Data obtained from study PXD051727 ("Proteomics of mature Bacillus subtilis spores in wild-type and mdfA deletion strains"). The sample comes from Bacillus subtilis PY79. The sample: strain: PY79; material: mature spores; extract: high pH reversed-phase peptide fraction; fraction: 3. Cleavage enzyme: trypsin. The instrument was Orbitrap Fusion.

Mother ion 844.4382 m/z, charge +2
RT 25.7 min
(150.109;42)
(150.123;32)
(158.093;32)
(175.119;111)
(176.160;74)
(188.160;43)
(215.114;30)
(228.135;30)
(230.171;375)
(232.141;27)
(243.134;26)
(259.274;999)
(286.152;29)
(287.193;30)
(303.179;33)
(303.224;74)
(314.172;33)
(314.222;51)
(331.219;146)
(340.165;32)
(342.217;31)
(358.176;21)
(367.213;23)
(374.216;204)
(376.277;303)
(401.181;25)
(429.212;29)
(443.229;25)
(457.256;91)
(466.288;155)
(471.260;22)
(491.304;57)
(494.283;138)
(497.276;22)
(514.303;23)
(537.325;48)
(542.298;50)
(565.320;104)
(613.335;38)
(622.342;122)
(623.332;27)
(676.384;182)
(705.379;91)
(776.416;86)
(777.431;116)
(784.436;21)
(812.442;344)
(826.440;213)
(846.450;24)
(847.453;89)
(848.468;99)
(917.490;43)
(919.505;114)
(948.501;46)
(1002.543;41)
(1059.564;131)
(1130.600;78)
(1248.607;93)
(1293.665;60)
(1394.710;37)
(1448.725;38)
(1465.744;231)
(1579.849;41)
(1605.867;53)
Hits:
  (tmt)-TYAGM(ox)AATGQDK(tmt), probability 99%
PTMs: a TMT 6/10/11-plex tag on the N-terminus, oxidation on M5 and a TMT 6/10/11-plex tag on K12 | Calculated mass: 1686.8653 Da | Mass error: -2.0 ppm | Intensity explained: 51% | Backbone bonds with an ion: 10 of 11 | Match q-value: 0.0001 | From protein: Acetylornithine aminotransferase (argD, P36839) | Location: 126-137 | Precursor neutral mass: 1686.862 Da | Order taken from the database: G9-Q10
Fragment annotation:
- 230.17: cleaved tag
- 303.22: a1+
- 331.22: b1+
- 376.28: y1+
- 466.29: a2+
- 491.30: y2+
- 494.28: b2+
- 537.33: a3+
- 565.32: b3+
- 622.34: b4+
- 676.38: y4+
- 705.38: b5-CH4SO+
- 776.42: b6-CH4SO+
- 777.43: y5+
- 812.44: p-CH4SO++
- 847.45: b7-CH4SO+
- 848.47: y6+
- 919.51: y7+
- 948.50: b8-CH4SO+
- 1002.54: y8-CH4SO+
- 1059.56: y9-CH4SO+
- 1130.60: y10-CH4SO+
- 1248.61: b11-CH4SO+
- 1293.67: y11-CH4SO+